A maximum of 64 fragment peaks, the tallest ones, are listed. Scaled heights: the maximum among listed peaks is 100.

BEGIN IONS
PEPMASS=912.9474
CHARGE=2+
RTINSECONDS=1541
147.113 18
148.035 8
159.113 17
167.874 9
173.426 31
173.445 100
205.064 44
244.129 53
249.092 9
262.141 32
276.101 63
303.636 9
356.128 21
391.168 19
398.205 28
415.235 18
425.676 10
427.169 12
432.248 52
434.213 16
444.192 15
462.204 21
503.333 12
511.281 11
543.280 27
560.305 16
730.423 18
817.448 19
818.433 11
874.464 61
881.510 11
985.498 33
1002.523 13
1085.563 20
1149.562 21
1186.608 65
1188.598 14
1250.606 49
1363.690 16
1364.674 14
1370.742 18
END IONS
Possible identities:
* SVGM[+15.9949]AITM[+15.9949]QGSGIQGLDK [99%]
PTMs: oxidation on M4 and oxidation on M8
Molecular formula: C74H129N21O28S2
Monoisotopic mass: 1823.8757 Da
Mass error: +2.5 ppm
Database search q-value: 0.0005
Species: Clostridioides difficile
Neutral mass: 1823.880 Da
Labelled peaks: 1186.608 is y12-CH4SO, 276.101 is M[+15.9949]Q internal, 874.464 is y9, 244.129 is b3, 432.248 is y4, 1250.606 is y12, 205.064 is GM[+15.9949] internal, 985.498 is y10-NH3, 262.141 is y2, 398.205 is b5-CH4SO, 543.280 is y5-NH3, 462.204 is b5, 1149.562 is y11, 1085.563 is y11-CH4SO, 391.168 is b4, 817.448 is y8, 147.113 is y1, 159.113 is a2, 1363.690 is y13, 560.305 is y5, 444.192 is b5-H2O, 1002.523 is y10, 249.092 is TM[+15.9949] internal

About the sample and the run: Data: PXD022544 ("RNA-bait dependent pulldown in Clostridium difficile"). Species of origin: Clostridioides difficile 630. RNA-binding proteins of Clostridium difficile strain 630 were captured from cell lysate with biotinylated bait RNAs on streptavidin beads and identified by mass spectrometry. The sample: strain: 630; material: cell lysate; extract: RNA-bait pull-down eluate (streptavidin beads). Digestion of the proteins employed trypsin. Spectra were recorded on Orbitrap Fusion using HCD fragmentation.